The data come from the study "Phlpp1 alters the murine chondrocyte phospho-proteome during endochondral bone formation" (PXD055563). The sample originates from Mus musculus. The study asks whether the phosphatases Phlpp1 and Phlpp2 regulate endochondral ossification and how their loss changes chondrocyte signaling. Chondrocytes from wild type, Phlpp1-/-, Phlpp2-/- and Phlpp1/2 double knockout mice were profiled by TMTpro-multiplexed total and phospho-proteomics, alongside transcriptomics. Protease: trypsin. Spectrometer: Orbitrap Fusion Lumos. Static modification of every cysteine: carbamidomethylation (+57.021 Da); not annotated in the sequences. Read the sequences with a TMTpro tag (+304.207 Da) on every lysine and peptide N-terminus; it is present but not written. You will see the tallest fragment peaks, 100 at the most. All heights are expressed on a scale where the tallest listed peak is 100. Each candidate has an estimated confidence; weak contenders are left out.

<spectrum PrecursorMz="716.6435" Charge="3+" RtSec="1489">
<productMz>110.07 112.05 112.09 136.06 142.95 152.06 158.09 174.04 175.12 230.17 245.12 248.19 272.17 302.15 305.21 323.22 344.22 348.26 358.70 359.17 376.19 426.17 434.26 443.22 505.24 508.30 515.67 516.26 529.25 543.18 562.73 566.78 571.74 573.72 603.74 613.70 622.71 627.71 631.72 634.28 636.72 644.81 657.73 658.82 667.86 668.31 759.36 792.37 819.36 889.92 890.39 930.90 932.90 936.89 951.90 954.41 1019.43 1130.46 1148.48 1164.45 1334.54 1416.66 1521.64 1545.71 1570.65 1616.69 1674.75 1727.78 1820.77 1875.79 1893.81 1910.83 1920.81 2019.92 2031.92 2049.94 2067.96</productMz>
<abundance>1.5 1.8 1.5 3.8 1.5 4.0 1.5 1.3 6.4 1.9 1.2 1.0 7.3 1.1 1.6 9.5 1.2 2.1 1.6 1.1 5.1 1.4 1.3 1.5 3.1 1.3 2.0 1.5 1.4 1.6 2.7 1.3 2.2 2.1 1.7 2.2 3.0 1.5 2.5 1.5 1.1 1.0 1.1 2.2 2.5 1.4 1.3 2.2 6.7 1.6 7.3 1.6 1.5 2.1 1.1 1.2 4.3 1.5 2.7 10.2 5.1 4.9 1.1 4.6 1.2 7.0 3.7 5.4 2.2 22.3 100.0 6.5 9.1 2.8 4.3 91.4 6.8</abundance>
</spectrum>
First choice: EGS(ph)RGEEEAGQEEGGSR 0.99
Mods: phosphorylation on S3
Molecular formula: C74[13C]7H132N25[15N]2O39P
Error: -0.1 ppm
Cleavages seen: 10 of 16
Organism: Mus musculus
Measured neutral mass: 2146.909 Da
Explained peaks: 112.09 [R-NH3 immonium], 158.09 [y1-NH3], 175.12 [y1], 245.12 [y2-NH3], 302.15 [y3-NH3], 305.21 [tag ion], 358.70 [b4-H3PO4^2], 359.17 [y4-NH3], 376.19 [y4], 434.26 [b1], 505.24 [y5], 516.26 [b7-H3PO4^2], 634.28 [y6], 644.81 [b10-H3PO4^2], 819.36 [y8], 890.39 [y9], 1019.43 [y10], 1130.46 [y11-H2O], 1148.48 [y11], 1334.54 [y13], 1416.66 [b11-H3PO4], 1545.71 [b12-H3PO4], 1616.69 [y16-H3PO4], 1674.75 [b13-H3PO4]